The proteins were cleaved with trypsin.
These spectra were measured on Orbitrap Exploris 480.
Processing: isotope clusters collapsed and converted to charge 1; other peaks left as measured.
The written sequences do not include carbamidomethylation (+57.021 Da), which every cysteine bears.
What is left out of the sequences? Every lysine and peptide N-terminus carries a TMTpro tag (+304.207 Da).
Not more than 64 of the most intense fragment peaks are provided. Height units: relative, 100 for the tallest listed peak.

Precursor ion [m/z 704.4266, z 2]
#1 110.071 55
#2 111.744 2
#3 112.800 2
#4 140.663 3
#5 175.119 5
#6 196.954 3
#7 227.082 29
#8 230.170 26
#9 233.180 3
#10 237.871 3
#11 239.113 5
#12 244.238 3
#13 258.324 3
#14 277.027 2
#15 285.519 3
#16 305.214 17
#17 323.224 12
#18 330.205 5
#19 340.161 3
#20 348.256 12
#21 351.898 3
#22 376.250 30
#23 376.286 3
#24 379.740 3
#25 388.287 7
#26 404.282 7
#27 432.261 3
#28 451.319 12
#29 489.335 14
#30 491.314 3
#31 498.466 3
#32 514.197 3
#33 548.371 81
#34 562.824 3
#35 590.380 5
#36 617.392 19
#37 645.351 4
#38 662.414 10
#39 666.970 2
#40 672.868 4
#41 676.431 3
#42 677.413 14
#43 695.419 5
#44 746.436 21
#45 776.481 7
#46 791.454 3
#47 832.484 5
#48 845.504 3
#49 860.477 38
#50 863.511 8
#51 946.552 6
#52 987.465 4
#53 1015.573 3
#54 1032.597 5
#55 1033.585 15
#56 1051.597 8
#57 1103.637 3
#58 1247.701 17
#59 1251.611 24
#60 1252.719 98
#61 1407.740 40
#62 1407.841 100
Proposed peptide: ALQENPK
Estimated probability: 99%
Lower-ranked matches: none in contention
Formula: C50[13C]14H108N12[15N]4O18 | Monoisotopic mass: 1406.8379 Da | Matched intensity: 45% | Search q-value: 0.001 | Precursor neutral mass: 1406.839 Da | Order not fixed by the main ion series: none
Fragment annotation: 305.214 is intact tag, 348.256 is a(1)+, 376.250 is b(1)+, 451.319 is y(1)+, 489.335 is b(2)+, 548.371 is y(2)+, 617.392 is b(3)+, 662.414 is y(3)+, 695.419 is prec-H2O++, 746.436 is b(4)+, 791.454 is y(4)+, 832.484 is a(5)+, 860.477 is b(5)+, 1015.573 is y(6)-NH3+, 1032.597 is y(6)+, 1407.841 is prec+